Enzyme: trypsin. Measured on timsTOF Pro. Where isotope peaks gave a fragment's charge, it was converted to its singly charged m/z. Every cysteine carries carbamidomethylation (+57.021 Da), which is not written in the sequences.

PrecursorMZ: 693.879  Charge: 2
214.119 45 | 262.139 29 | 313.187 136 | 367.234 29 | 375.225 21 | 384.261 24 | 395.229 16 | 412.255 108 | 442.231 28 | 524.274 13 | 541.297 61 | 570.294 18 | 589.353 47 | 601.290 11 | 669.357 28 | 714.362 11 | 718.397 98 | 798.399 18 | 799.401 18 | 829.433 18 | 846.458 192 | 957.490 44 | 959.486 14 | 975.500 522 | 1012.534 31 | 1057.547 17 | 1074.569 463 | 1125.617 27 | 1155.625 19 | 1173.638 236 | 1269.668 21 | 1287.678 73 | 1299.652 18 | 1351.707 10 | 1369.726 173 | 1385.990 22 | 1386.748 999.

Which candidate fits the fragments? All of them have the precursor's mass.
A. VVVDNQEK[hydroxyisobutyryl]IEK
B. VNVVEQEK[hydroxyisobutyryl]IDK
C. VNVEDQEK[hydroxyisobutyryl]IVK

Result: B, VNVVEQEK[hydroxyisobutyryl]IDK. Matched b and y ion counts: 1 for A, 17 for B and 6 for C.

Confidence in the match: 90%
Ions assigned:
  262.139 y2
  375.225 y3
  589.353 y4
  718.397 y5
  846.458 y6
  975.500 y7
  1074.569 y8
  1173.638 y9
  1287.678 y10
  214.119 b2
  313.187 b3
  412.255 b4
  541.297 b5
  669.357 b6
  798.399 b7
  1012.534 b8
  1125.617 b9
  829.433 y6-NH3
  957.490 y7-H2O
  1057.547 y8-NH3
  1155.625 y9-H2O
  1269.668 y10-H2O
  395.229 b4-NH3
  524.274 b5-NH3
  384.261 a4
  1386.748 precursor
  442.231 int NVVE
  799.401 b7+i